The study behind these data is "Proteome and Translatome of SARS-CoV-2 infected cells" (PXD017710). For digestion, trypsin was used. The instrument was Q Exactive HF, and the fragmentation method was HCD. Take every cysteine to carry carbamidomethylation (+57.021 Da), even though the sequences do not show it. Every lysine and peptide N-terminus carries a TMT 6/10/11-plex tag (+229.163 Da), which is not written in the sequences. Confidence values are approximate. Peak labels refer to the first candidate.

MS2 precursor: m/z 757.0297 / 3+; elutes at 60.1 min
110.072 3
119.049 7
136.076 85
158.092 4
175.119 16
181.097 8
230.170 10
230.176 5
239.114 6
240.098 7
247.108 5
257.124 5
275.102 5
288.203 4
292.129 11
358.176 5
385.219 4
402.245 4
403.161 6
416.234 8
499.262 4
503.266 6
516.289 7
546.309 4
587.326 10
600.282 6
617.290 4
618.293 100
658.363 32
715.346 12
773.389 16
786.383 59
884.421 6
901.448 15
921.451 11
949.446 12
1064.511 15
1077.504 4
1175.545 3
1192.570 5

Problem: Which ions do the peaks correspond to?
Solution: 175.12 y1; 288.20 y2; 402.25 y3; 516.29 y4; 587.33 y5; 658.36 y6; 773.39 y7; 901.45 y8; 1064.51 y9; 1192.57 y10; 416.23 b2; 503.27 b3; 618.29 b4; 715.35 b5; 786.38 b6; 949.45 b7; 1077.50 b8; 158.09 y1-NH3; 385.22 y3-NH3; 499.26 y4-NH3; 884.42 y8-NH3; 1175.55 y10-NH3; 600.28 b4-H2O; 921.45 a7; 257.12 int QQ; 292.13 int YQ; 136.08 imm(Y); 230.17 intact tag

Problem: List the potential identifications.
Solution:
#1 GESDPAYQQYQDAANNLR, 99%

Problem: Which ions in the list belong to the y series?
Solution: y1, y2, y3, y4, y5, y6, y7, y8, y9 and y10.

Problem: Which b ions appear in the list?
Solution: b2, b3, b4, b5, b6, b7 and b8.

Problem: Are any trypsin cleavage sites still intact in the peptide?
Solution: Zero.

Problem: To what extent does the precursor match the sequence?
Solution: The calculated m/z equals 757.0276; accordingly, the error equals +2.8 ppm.